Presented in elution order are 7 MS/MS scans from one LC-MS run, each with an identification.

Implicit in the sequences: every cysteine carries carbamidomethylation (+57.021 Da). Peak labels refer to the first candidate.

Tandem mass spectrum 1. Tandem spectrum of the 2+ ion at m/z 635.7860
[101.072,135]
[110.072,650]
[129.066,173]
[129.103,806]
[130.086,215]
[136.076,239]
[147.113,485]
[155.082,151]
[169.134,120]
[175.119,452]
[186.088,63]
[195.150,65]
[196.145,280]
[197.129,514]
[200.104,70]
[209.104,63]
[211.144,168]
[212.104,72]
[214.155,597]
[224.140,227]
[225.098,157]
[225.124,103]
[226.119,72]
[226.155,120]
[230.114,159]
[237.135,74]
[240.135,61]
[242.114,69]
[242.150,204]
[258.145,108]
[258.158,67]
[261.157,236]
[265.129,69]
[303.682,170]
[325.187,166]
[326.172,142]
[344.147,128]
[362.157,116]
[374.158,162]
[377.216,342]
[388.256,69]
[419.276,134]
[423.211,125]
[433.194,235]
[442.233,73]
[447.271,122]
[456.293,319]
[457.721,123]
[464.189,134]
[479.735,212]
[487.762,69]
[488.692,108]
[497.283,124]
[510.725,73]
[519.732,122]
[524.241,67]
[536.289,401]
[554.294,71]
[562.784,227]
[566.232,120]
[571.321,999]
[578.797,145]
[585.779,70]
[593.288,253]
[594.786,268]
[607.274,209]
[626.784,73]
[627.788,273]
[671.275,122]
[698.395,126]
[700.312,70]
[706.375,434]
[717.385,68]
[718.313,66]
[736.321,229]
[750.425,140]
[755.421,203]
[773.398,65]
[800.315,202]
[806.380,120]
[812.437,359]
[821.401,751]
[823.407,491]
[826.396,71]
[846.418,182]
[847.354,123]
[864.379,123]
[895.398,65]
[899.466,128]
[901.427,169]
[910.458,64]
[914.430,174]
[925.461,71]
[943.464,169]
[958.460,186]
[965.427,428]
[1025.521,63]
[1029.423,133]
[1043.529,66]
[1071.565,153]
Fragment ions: 101.072 is a1, 129.103 is y1-H2O, 130.086 is y1-NH3, 147.113 is y1, 214.155 is a2, 224.140 is b2-H2O, 225.124 is b2-NH3, 242.150 is b2, 258.145 is y2-H2O, 325.187 is b3-H2O, 326.172 is b3-NH3, 524.241 is y4, 607.274 is y5-CH4SO, 626.784 is prec-H2O 2+, 671.275 is y5, 736.321 is y6-CH4SO, 800.315 is y6, 864.379 is y7-CH4SO, 965.427 is y8-CH4SO, 1029.423 is y8
Ranked matches:
1) QLTQEM(ox)M(ox)TEK (confident, 99%)
Calculated monoisotopic mass: 1269.5581 Da; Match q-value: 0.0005; Protein: Kinectin (KTN1, Q86UP2); Stretches of unproven order: Q1-L2, T3-Q4, M7-E9
Another precursor seems to contribute: IPVHPNDHVNK, charge 2, m/z 635.34; its peaks: 211.144 is b2, 261.157 is y2, 447.271 is b4, 497.283 is y4, 773.398 is b7, 823.407 is y7, 910.458 is b8

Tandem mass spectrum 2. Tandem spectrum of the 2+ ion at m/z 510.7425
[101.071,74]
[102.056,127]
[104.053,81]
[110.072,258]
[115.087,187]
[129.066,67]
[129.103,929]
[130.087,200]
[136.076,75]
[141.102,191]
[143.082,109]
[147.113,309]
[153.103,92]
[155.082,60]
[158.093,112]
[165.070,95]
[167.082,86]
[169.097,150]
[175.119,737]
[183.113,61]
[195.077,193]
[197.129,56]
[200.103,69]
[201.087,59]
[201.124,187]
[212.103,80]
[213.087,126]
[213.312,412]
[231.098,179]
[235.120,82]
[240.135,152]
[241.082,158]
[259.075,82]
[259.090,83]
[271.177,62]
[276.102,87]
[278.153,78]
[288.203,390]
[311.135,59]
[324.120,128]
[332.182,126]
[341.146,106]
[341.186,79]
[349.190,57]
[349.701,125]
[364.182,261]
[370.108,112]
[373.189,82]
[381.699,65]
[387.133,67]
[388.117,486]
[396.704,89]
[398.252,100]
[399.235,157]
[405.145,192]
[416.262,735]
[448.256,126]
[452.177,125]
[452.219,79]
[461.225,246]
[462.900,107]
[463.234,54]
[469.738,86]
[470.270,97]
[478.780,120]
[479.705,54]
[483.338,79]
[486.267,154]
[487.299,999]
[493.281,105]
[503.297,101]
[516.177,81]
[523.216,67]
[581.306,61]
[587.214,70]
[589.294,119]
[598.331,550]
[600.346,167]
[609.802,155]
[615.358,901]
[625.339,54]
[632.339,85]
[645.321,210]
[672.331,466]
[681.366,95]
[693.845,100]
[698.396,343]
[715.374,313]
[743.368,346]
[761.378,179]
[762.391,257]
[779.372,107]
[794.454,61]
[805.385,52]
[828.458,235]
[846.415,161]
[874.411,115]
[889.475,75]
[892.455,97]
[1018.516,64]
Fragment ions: 101.071 is Imm-Q, 102.056 is a1, 104.053 is Imm-M, 158.093 is y1-NH3, 175.119 is y1, 231.098 is a2, 241.082 is b2-H2O, 259.090 is b2, 271.177 is y2-NH3, 288.203 is y2, 349.701 is y6-CH4SO 2+, 373.189 is y6-NH3 2+, 381.699 is y6 2+, 387.133 is internal EM(ox)Q-H2O, 388.117 is b3-H2O, 398.252 is y3-H2O, 399.235 is y3-NH3, 405.145 is internal EM(ox)Q, 416.262 is y3, 470.270 is y4-NH3, 487.299 is y4, 516.177 is b4-H2O, 587.214 is b5-H2O, 598.331 is y5-NH3, 615.358 is y5, 698.396 is y6-CH4SO, 762.391 is y6, 874.411 is y7-NH3
Ranked matches:
1) EEM(ox)QAQLR (confident, 99%)
Calculated monoisotopic mass: 1019.4706 Da; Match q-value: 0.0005; Protein: SUN domain-containing protein 2 (SUN2, Q9UH99); Stretches of unproven order: none
Another precursor seems to contribute: RLTDADAMK, charge 2, m/z 510.76; its peaks: 147.113 is y1, 278.153 is y2, 349.190 is y3, 486.267 is b4, 672.331 is b6, 743.368 is b7

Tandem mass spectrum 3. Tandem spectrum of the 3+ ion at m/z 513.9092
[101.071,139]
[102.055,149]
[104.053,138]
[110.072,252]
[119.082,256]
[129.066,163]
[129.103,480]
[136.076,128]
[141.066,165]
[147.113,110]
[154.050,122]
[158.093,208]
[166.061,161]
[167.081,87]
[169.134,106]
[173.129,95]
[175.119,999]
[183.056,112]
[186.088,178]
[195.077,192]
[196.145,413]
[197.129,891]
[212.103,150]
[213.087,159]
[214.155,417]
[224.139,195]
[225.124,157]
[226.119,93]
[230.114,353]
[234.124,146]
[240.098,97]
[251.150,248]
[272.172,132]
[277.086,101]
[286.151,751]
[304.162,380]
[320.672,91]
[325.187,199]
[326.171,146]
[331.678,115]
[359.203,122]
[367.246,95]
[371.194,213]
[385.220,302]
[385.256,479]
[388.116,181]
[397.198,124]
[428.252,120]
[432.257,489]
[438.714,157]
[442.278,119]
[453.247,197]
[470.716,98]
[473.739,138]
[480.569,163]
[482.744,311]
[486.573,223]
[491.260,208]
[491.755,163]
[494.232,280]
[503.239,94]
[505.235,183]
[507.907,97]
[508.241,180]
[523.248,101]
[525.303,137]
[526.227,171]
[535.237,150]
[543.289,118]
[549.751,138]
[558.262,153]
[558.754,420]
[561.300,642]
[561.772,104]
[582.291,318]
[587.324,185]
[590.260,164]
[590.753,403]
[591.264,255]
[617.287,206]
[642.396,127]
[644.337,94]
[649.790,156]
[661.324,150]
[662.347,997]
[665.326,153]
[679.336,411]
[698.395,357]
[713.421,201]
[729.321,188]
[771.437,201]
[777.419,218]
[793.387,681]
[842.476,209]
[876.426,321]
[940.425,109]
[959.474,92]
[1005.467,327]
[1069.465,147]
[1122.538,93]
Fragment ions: 101.071 is a1, 102.055 is Imm-E, 104.053 is Imm-M, 158.093 is y1-NH3, 175.119 is y1, 212.103 is internal TQ-H2O, 214.155 is a2, 224.139 is b2-H2O, 225.124 is b2-NH3, 230.114 is internal TQ, 277.086 is internal EM(ox), 286.151 is y2-H2O, 304.162 is y2, 325.187 is b3-H2O, 326.171 is b3-NH3, 331.678 is y5 2+, 397.198 is y6 2+, 432.257 is y3, 438.714 is y7-CH4SO 2+, 453.247 is b4-H2O, 470.716 is y7 2+, 503.239 is y8-CH4SO 2+, 507.907 is prec-H2O 3+, 526.227 is y8-H2O 2+, 535.237 is y8 2+, 543.289 is y4-H2O, 561.300 is y4, 582.291 is b5-H2O, 590.260 is y9-H2O 2+, 590.753 is y9-NH3 2+, 644.337 is y5-H2O, 649.790 is y10 2+, 662.347 is y5, 729.321 is b6-H2O, 793.387 is y6, 876.426 is y7-CH4SO, 940.425 is y7, 1005.467 is y8-CH4SO, 1069.465 is y8
Ranked matches:
1) QLTQEM(ox)MTEKER (confident, 99%)
Calculated monoisotopic mass: 1538.7069 Da; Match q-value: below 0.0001; Protein: Kinectin (KTN1, Q86UP2); Stretches of unproven order: Q1-L2, T3-Q4
Another precursor seems to contribute: SM(ox)SVYCTPNKPSR, charge 3, m/z 514.91; its peaks: 359.203 is y3, 698.395 is y6, 959.474 is y8, 1122.538 is y9

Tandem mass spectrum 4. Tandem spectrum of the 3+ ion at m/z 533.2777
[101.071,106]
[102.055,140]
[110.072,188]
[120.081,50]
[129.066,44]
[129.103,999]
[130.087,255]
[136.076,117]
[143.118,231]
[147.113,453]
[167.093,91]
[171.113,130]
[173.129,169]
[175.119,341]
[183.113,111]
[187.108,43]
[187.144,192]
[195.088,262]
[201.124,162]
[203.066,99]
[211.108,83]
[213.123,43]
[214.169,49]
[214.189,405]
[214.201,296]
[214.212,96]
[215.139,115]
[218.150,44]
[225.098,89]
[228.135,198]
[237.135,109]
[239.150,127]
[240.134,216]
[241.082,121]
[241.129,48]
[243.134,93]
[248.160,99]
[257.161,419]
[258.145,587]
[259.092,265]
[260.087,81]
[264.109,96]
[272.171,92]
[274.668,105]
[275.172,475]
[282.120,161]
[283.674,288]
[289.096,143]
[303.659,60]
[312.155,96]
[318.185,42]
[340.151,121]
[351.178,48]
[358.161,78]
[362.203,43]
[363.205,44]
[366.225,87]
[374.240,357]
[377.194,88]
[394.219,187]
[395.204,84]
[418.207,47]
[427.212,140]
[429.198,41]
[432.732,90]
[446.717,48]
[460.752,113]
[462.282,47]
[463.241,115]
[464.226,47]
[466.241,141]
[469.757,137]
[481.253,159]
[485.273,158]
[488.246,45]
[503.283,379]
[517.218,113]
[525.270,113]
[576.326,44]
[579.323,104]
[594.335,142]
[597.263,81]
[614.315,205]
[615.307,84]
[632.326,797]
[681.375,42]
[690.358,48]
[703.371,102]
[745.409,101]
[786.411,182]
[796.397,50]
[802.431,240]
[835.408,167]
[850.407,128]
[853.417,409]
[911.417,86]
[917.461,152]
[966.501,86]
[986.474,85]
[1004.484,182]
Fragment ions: 101.071 is Imm-Q, 102.055 is Imm-E, 110.072 is Imm-H, 129.103 is y1-H2O, 130.087 is y1-NH3, 143.118 is internal GL-CO, 147.113 is y1, 167.093 is internal GH-CO, 171.113 is internal GL, 173.129 is internal SL-CO, 183.113 is b2-NH3, 195.088 is internal GH, 201.124 is internal SL, 203.066 is internal SD, 215.139 is internal LE-CO, 225.098 is internal HS, 228.135 is internal VQ, 239.150 is b3-H2O, 240.134 is b3-NH3, 241.082 is internal EE-H2O, 241.129 is b5 2+, 243.134 is internal LE, 257.161 is b3, 258.145 is y2-NH3, 259.092 is internal EE, 260.087 is internal SDG, 264.109 is internal GHS-H2O, 275.172 is y2, 282.120 is internal GHS, 340.151 is internal EEV-H2O, 358.161 is internal EEV, 366.225 is a4, 374.240 is y3, 377.194 is b4-NH3, 394.219 is b4, 395.204 is internal GHSL, 418.207 is b9-H2O 2+, 427.212 is b9 2+, 429.198 is internal GLEE, 463.241 is b5-H2O, 464.226 is b5-NH3, 481.253 is b5, 485.273 is y4-H2O, 503.283 is y4, 576.326 is b6-H2O, 594.335 is b6, 614.315 is y5-H2O, 632.326 is y5, 681.375 is b7, 745.409 is y6, 796.397 is b8, 802.431 is y7, 835.408 is b9-H2O, 853.417 is b9, 917.461 is y8, 966.501 is b10, 986.474 is y9-H2O, 1004.484 is y9
Ranked matches:
1) AKGHSLSDGLEEVQK (confident, 99%)
Calculated monoisotopic mass: 1596.8107 Da; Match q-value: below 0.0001; Protein: Metaxin-2 (MTX2, O75431); Stretches of unproven order: A1-G3

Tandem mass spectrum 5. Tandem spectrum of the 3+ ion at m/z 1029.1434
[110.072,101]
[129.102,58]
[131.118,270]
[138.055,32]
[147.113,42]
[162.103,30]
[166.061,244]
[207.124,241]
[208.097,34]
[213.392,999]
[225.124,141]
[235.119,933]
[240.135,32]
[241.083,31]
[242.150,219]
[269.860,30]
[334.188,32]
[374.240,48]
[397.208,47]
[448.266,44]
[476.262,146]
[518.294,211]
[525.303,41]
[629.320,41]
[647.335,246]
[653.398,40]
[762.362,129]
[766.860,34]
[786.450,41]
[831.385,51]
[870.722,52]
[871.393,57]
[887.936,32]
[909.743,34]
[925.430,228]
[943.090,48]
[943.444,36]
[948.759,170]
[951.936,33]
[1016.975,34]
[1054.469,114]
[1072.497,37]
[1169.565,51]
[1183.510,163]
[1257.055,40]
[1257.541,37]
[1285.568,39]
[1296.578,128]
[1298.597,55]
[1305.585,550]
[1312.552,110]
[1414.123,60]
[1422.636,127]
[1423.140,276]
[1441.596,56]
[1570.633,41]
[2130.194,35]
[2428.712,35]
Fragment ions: 110.072 is Imm-H, 129.102 is y1-H2O, 147.113 is y1, 207.124 is internal PH-CO, 225.124 is b2-NH3, 235.119 is internal PH, 242.150 is b2, 374.240 is y3, 397.208 is internal PGLE, 448.266 is a4, 476.262 is b4, 518.294 is y5, 525.303 is internal PGLEK, 629.320 is y6-H2O, 647.335 is y6, 653.398 is internal PGLEKK, 762.362 is y7, 925.430 is y8, 943.444 is b16-NH3 2+, 948.759 is y24 3+, 1054.469 is y9, 1183.510 is y10, 1257.055 is y21 2+, 1296.578 is y22-H2O 2+, 1305.585 is y22 2+, 1312.552 is y11, 1414.123 is y24-NH3 2+, 1422.636 is y24 2+, 1423.140 is y24 2+ isotope, 1441.596 is y12, 1570.633 is y13
Ranked matches:
1) LQPHPGLEKKEEEEEEEEYDEGSNLK (confident, 99%)
Calculated monoisotopic mass: 3084.4047 Da; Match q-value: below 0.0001; Protein: Malectin (MLEC, Q14165); Stretches of unproven order: L1-Q2, P3-H4, G6-E13, G22-S23, N24-L25

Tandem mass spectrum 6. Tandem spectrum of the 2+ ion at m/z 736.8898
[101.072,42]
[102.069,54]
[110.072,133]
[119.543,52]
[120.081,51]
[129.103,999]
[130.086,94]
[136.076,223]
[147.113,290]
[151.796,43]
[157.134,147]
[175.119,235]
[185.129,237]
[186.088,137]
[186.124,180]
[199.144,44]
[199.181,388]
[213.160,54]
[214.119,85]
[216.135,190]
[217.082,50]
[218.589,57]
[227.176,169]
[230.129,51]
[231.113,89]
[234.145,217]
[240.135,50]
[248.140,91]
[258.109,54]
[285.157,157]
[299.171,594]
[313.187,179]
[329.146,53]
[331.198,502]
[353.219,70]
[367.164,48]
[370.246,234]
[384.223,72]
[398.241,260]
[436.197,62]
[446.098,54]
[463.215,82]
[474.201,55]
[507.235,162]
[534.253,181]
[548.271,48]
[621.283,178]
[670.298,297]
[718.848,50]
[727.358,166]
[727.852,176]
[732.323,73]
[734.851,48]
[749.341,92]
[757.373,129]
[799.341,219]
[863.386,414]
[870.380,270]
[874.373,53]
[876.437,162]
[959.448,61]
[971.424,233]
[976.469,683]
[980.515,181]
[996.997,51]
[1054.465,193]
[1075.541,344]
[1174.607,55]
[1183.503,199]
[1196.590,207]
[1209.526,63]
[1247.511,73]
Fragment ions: 101.072 is Imm-Q, 129.103 is y1-H2O, 130.086 is y1-NH3, 147.113 is y1, 157.134 is a2, 185.129 is b2, 216.135 is y2-H2O, 234.145 is y2, 285.157 is internal ANV, 299.171 is b3, 313.187 is internal NVV, 370.246 is a4, 384.223 is internal ANVV, 398.241 is b4, 463.215 is y4, 534.253 is y5, 621.283 is y6, 732.323 is y7-NH3, 749.341 is y7, 863.386 is y8, 959.448 is y9-NH3, 976.469 is y9, 1075.541 is y10, 1174.607 is y11
Ranked matches:
1) IANVVINQSANDSK (confident, 99%)
Calculated monoisotopic mass: 1471.7631 Da; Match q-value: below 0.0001; Protein: TATA-binding protein-associated factor 172 (BTAF1, O14981); Stretches of unproven order: I1-A2, N11-D12
Another precursor seems to contribute: LIEM(ox)TAEYACTR, charge 2, m/z 737.34; its peaks: 175.119 is y1, 227.176 is b2, 436.197 is y3, 507.235 is y4, 670.298 is y5, 799.341 is y6, 870.380 is y7, 971.424 is y8, 1247.511 is y10

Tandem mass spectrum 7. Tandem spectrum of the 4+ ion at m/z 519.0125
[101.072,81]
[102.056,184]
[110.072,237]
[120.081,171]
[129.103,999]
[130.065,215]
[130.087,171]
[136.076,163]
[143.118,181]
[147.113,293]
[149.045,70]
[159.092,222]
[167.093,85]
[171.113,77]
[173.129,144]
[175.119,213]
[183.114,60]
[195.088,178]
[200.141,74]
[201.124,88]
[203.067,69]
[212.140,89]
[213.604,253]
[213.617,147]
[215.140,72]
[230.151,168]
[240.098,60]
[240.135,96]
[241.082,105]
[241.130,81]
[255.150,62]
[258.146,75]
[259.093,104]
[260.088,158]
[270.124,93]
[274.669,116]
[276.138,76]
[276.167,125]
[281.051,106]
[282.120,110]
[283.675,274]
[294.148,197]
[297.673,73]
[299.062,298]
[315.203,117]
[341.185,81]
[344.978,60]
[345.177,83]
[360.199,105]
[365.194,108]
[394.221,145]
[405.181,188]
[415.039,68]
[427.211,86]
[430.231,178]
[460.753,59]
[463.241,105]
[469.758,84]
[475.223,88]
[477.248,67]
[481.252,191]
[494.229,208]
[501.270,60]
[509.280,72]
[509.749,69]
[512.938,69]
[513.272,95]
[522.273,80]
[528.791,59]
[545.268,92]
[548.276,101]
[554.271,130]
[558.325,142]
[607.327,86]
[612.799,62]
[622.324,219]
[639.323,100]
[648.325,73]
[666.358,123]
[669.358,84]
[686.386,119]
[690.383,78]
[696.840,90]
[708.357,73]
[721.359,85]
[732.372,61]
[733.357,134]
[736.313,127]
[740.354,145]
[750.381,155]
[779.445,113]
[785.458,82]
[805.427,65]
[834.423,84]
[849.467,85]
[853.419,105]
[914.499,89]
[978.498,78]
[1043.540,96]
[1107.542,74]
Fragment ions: 101.072 is Imm-Q, 102.056 is Imm-E, 110.072 is Imm-H, 120.081 is b3-H2O 2+, 129.103 is y1-H2O, 130.087 is y1-NH3, 147.113 is y1, 183.114 is b2-NH3, 200.141 is b2, 230.151 is y2-CH4SO, 240.135 is b3-NH3, 241.130 is b5 2+, 260.088 is internal SDG, 276.138 is y2-H2O, 282.120 is internal GHS, 294.148 is y2, 297.673 is b6 2+, 341.185 is b7 2+, 394.221 is b4, 405.181 is y3-H2O, 427.211 is b9 2+, 430.231 is y4-CH4SO, 463.241 is b5-H2O, 481.252 is b5, 494.229 is y4, 522.273 is y9-CH4SO 2+, 545.268 is y9-H2O 2+, 548.276 is b11 2+, 554.271 is y9 2+, 558.325 is y5-CH4SO, 607.327 is y11-CH4SO 2+, 612.799 is b12 2+, 622.324 is y5, 639.323 is y11 2+, 686.386 is y6-CH4SO, 696.840 is y12 2+, 708.357 is y13-CH4SO 2+, 732.372 is y6-H2O, 733.357 is y6-NH3, 740.354 is y13 2+, 750.381 is y6, 785.458 is y7-CH4SO, 853.419 is b9, 914.499 is y8-CH4SO, 978.498 is y8, 1043.540 is y9-CH4SO, 1107.542 is y9
Ranked matches:
1) AKGHSLSDGLEEVQKAEM(ox)K (confident, 99%)
Calculated monoisotopic mass: 2072.0208 Da; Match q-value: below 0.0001; Protein: Metaxin-2 (MTX2, O75431); Stretches of unproven order: A1-K2, G3-H4, A16-E17

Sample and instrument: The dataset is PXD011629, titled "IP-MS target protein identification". Monoclonal antibodies were used to immunoprecipitate their target proteins from cell culture extracts, maize or zebrafish tissue lysates. The specific bands, identified by comparison with a negative antibody control on SDS-PAGE and Western blot, were excised and analysed by LC-MS/MS to identify the antigen. The protein sample was treated with trypsin for digestion. Note that fragmentation was by HCD.